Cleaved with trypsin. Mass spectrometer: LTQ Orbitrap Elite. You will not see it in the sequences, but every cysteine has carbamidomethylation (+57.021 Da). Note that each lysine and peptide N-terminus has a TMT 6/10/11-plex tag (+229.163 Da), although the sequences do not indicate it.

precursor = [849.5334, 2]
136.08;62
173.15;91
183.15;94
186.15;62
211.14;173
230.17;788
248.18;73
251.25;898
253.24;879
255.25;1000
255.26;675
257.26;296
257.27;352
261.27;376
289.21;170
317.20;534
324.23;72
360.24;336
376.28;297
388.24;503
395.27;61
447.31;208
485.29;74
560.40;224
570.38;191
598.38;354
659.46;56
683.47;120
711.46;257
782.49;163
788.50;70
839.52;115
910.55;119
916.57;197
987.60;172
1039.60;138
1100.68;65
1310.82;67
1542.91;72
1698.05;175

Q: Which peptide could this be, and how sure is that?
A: {"SAPLLAGAEVLAK": "confident, 99%"}

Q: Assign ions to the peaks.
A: 230.17 tag ion | 289.21 a1 | 317.20 b1 | 324.23 int(PLL) | 360.24 a2 | 376.28 y1 | 388.24 b2 | 395.27 int(APLL) | 447.31 y2 | 485.29 b3 | 560.40 y3 | 570.38 a4 | 598.38 b4 | 659.46 y4 | 683.47 a5 | 711.46 b5 | 782.49 b6 | 788.50 y5 | 839.52 b7 | 910.55 b8 | 916.57 y7 | 987.60 y8 | 1039.60 b9 | 1100.68 y9 | 1310.82 y11 | 1698.05 prec

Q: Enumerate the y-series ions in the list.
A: y1, y2, y3, y4, y5, y7, y8, y9 and y11.

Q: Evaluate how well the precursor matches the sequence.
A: theoretical_mz=849.5319; error=+1.7 ppm.